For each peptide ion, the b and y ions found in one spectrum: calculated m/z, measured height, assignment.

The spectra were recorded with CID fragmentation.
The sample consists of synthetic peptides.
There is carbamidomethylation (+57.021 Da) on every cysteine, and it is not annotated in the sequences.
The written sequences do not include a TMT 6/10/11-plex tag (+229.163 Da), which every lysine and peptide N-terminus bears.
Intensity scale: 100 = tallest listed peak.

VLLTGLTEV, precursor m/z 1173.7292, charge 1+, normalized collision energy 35
329.239/3 b(1)
442.323/26 b(2)
555.407/36 b(3)
619.330/1 y(6)
656.454/38 b(4)
713.476/51 b(5)
732.414/1 y(7)
826.560/94 b(6)
845.498/4 y(8)
927.608/74 b(7)
1056.650/100 b(8)

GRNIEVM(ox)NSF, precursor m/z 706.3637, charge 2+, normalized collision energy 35
253.118/5 y(2)
367.161/5 y(3)
400.235/35 b(5)²⁺
443.293/6 b(2)
449.769/28 b(6)²⁺
514.197/16 y(4)
523.287/27 b(7)²⁺
557.336/12 b(3)
580.308/60 b(8)²⁺
613.265/7 y(5)
623.824/100 b(9)²⁺
670.420/12 b(4)
742.308/1 y(6)
799.462/36 b(5)
855.392/1 y(7)
898.531/32 b(6)
1045.566/13 b(7)
1125.536/1 y(9)
1159.609/2 b(8)

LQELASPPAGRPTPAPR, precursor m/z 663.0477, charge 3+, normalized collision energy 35
272.172/5 y(2)
343.209/26 y(3)
426.246/2 y(8)²⁺
440.262/10 y(4)
471.313/20 b(2)
510.291/5 y(10)²⁺
541.309/5 y(5)
558.817/30 y(11)²⁺
600.355/61 b(3)
602.333/16 y(12)²⁺
638.362/100 y(6)
675.391/48 b(11)²⁺
694.394/47 y(14)²⁺
713.440/35 b(4)
758.915/23 y(15)²⁺
774.441/10 b(13)²⁺
784.477/45 b(5)
822.944/43 y(16)²⁺
851.485/2 y(8)
858.486/27 b(15)²⁺
871.509/74 b(6)
907.012/31 b(16)²⁺
922.522/1 y(9)
968.561/1 b(7)
1019.574/3 y(10)
1116.627/4 y(11)
1136.651/1 b(9)
1193.673/2 b(10)

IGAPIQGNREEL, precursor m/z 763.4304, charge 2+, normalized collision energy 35
343.254/33 b(1)
400.276/49 b(2)
423.209/2 y(7)²⁺
471.313/77 b(3)
528.278/1 y(9)²⁺
546.288/4 y(4)
568.366/23 b(4)
633.362/33 b(10)²⁺
660.331/3 y(5)
681.450/34 b(5)
697.883/100 b(11)²⁺
717.353/16 y(6)
809.508/34 b(6)
845.411/11 y(7)
866.530/8 b(7)
958.495/4 y(8)
980.573/10 b(8)
1055.548/88 y(9)
1126.585/13 y(10)
1183.607/73 y(11)

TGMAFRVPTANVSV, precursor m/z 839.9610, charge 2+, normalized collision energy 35
331.218/4 b(1)
388.239/3 b(2)
496.781/2 b(7)²⁺
519.280/6 b(3)
545.307/1 y(10)²⁺
590.314/7 y(6)
595.831/3 b(9)²⁺
631.350/8 b(10)²⁺
674.856/7 y(13)²⁺
687.367/6 y(7)
688.371/100 b(11)²⁺
737.906/63 b(12)²⁺
781.422/58 b(13)²⁺
786.436/3 y(8)
893.486/10 b(6)
942.537/4 y(9)
992.555/11 b(7)
1089.605/6 y(10)
1160.642/8 y(11)
1190.655/1 b(9)
1261.693/3 b(10)
1291.683/3 y(12)
1348.704/9 y(13)
1375.735/5 b(11)
1474.804/1 b(12)

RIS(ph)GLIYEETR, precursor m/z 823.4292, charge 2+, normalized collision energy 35
276.167/41 y(2)
349.161/4 y(5)²⁺
386.271/29 b(1)
405.209/16 y(3)
462.245/4 y(7)²⁺
475.275/7 b(6)²⁺
490.756/16 y(8)²⁺
499.355/18 b(2)
534.252/13 y(4)
556.807/11 b(7)²⁺
574.255/3 y(9)²⁺
621.328/5 b(8)²⁺
666.354/12 b(3)
685.850/10 b(9)²⁺
697.315/51 y(5)
723.375/31 b(4)
736.373/8 b(10)²⁺
810.399/9 y(6)
836.459/18 b(5)
923.483/13 y(7)
949.543/26 b(6)
980.505/100 y(8)
1112.607/8 b(7)
1147.503/32 y(9)
1241.649/21 b(8)
1260.587/14 y(10)
1370.692/38 b(9)
1471.740/6 b(10)

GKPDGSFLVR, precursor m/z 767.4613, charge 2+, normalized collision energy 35
287.192/2 b(1)
387.271/1 y(3)
500.795/2 b(6)²⁺
574.329/8 b(7)²⁺
624.369/6 y(9)²⁺
630.871/20 b(8)²⁺
644.450/20 b(2)
678.393/100 y(6)
680.405/22 b(9)²⁺
793.420/1 y(7)
856.529/89 b(4)
890.473/14 y(8)
1000.583/2 b(6)
1147.651/8 b(7)
1247.731/2 y(9)
1260.735/4 b(8)
1359.804/10 b(9)

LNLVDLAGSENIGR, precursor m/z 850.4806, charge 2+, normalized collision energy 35
343.254/11 b(1)
345.224/2 y(3)
457.297/20 b(2)
459.267/14 y(4)
570.381/26 b(3)
588.310/2 y(5)
669.450/23 b(4)
675.342/3 y(6)
732.363/17 y(7)
784.477/100 b(5)
803.401/16 y(8)
897.561/16 b(6)
916.485/98 y(9)
968.598/19 b(7)
1025.619/5 b(8)
1031.512/30 y(10)
1112.651/4 b(9)
1130.580/21 y(11)
1241.694/7 b(10)
1243.664/10 y(12)
1355.737/5 b(11)
1357.707/21 y(13)
1468.821/2 b(12)
1525.842/5 b(13)

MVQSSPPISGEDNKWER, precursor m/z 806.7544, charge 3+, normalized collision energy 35
304.162/2 y(2)
361.211/27 b(1)
424.253/3 y(4)²⁺
460.279/24 b(2)
481.274/100 y(5)²⁺
490.241/6 y(3)
538.788/18 y(6)²⁺
588.338/23 b(3)
603.309/3 y(7)²⁺
631.820/12 y(8)²⁺
675.370/36 b(4)
731.878/5 y(10)²⁺
762.402/65 b(5)
780.404/10 y(11)²⁺
828.931/73 y(12)²⁺
847.499/3 y(4)
859.455/1 b(6)
872.447/21 y(13)²⁺
915.963/19 y(14)²⁺
956.507/3 b(7)
961.542/20 y(5)
965.011/15 b(14)²⁺
979.992/24 y(15)²⁺
1029.526/68 y(16)²⁺
1058.051/10 b(15)²⁺
1069.591/11 b(8)
1076.569/6 y(6)
1122.572/84 b(16)²⁺
1156.623/5 b(9)
1205.611/1 y(7)
1213.645/3 b(10)
1262.633/10 y(8)
1342.687/7 b(11)
1349.665/14 y(9)
1457.714/37 b(12)
1462.749/3 y(10)
1559.802/8 y(11)
1571.757/1 b(13)
1656.854/8 y(12)
1830.918/1 y(14)